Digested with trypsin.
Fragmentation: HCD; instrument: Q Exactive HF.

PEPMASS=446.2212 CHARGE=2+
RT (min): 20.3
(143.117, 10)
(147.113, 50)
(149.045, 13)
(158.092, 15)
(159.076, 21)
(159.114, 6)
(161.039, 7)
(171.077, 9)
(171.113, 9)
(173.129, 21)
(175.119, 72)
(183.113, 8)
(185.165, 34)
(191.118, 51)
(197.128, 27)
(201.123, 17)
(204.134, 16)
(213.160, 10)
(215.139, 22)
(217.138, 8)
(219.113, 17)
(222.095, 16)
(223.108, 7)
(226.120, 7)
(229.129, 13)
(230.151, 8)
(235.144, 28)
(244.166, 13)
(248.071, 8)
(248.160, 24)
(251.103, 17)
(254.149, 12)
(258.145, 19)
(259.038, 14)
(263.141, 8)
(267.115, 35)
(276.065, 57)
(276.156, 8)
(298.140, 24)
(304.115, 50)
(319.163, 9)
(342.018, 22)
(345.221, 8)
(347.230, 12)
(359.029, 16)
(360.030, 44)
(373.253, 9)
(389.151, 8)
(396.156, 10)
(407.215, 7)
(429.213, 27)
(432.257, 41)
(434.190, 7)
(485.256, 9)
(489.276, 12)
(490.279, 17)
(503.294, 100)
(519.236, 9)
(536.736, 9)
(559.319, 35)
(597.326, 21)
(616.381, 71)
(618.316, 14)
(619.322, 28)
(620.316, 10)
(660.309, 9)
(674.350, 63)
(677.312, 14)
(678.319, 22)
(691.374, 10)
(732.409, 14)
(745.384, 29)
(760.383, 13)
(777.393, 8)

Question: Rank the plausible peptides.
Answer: DC[Carbamidomethyl]LASVAR
Estimated probability: 0.99

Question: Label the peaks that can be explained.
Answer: 175.119 -> y1, 345.221 -> y3, 432.257 -> y4, 503.294 -> y5, 616.381 -> y6, 276.065 -> b2, 389.151 -> b3, 158.092 -> y1-NH3, 229.129 -> y2-NH3, 248.071 -> a2, 258.145 -> int ASV